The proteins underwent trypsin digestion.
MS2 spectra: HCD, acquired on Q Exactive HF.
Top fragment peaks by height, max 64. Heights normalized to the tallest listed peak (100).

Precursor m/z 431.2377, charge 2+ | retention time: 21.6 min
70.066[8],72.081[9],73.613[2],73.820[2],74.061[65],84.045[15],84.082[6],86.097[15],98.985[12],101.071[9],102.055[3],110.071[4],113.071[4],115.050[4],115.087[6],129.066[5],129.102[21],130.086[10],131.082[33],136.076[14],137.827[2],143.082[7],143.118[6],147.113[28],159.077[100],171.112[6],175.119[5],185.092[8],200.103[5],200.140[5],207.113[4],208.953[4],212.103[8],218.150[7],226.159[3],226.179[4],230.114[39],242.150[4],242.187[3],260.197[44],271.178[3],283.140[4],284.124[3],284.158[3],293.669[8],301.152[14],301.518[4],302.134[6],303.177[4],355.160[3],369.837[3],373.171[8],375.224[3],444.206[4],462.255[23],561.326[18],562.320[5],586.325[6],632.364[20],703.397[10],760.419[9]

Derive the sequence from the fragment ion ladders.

For precursor m/z 431.2377 and charge 2+: neutral mass 860.461 Da.

The y ladder begins at 19.018 (water plus a proton) and is read from the C-terminus:
y1 147.113: +128.095 = K
y2 260.197: +113.084 = L/I
y3 375.224: +115.027 = D
y4 462.255: +87.031 = S
y5 561.326: +99.071 = V
y6 632.364: +71.038 = A
y7 703.397: +71.033 = A
y8 760.419: +57.022 = G
How far from the last y ion to MH+? 101.05 = T

b-ion ladder, read starting at the N-terminus, from a single proton (1.007):
b2 159.077: +158.070 = a gap (could be A + S, or G + T, in either order)
b3 230.114: +71.037 = A
b4 301.152: +71.038 = A

The matched peptide reads TGAAVSDIK and has a calculated mass of 860.460 Da. The ladders do not distinguish L from I.

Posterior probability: 99%
Explained peaks: 159.077 b2 | 74.061 a1 | 260.197 y2 | 230.114 b3 | 131.082 a2 | 147.113 y1 | 462.255 y4 | 129.102 y1-H2O | 632.364 y6 | 561.326 y5 | 86.097 L/I immonium | 301.152 b4 | 703.397 y7 | 130.086 y1-NH3 | 101.071 int GA-CO | 72.081 V immonium | 760.419 y8 | 373.171 int AVSD | 212.103 b3-H2O | 143.082 int AA | 143.118 int AV-CO | 171.112 int AV | 302.134 int VSD | 115.087 int AA-CO | 84.082 K-NH3 immonium | 129.066 int GA | 200.103 int GAA | 283.140 b4-H2O | 242.150 int AAV | 242.187 y2-H2O | 284.124 int VSD-H2O | 375.224 y3